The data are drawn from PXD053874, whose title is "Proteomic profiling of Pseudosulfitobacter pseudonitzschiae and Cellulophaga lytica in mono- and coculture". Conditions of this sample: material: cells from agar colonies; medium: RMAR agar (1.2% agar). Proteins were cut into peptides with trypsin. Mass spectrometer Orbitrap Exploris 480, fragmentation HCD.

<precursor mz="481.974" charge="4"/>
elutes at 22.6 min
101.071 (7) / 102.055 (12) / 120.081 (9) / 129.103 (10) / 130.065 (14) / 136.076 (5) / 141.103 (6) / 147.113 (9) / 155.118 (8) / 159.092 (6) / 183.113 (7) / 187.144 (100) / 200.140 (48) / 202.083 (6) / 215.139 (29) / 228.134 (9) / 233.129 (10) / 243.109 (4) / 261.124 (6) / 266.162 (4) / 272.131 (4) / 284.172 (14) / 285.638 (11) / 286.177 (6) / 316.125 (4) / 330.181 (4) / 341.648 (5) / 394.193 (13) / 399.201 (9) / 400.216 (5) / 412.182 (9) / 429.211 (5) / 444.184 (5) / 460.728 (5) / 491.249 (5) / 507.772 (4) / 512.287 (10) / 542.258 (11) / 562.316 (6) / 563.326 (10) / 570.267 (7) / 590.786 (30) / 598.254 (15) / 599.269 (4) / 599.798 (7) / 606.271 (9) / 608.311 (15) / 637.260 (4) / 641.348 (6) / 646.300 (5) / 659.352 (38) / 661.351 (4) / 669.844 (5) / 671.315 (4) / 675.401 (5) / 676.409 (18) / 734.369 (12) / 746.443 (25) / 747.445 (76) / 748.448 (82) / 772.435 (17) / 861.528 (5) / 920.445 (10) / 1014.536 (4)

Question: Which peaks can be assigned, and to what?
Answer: 147.11 is y1 +K; 491.25 is y4 +ENT; 606.27 is y5 +D; 734.37 is y6 +K; 920.45 is y7 +W; 460.73 is y7²⁺; 542.26 is y8²⁺ +Y; 590.79 is y9²⁺ +P; 394.19 is y9³⁺; 129.10 is y1-H2O; 646.30 is y10-H2O²⁺; 412.18 is b4-H2O; 102.06 is a1; 136.08 is imm Y; 159.09 is imm W

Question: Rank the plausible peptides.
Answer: EGKDWEPYWKDENTK (confidence 99%)
Likely interfering peptide: NISNNQIFLDHK (3+, m/z 481.59): 228.13 is b2; 284.17 is y2; 399.20 is y3; 429.21 is b4; 512.29 is y4; 659.35 is y5; 671.32 is b6; 772.44 is y6; 1014.54 is y8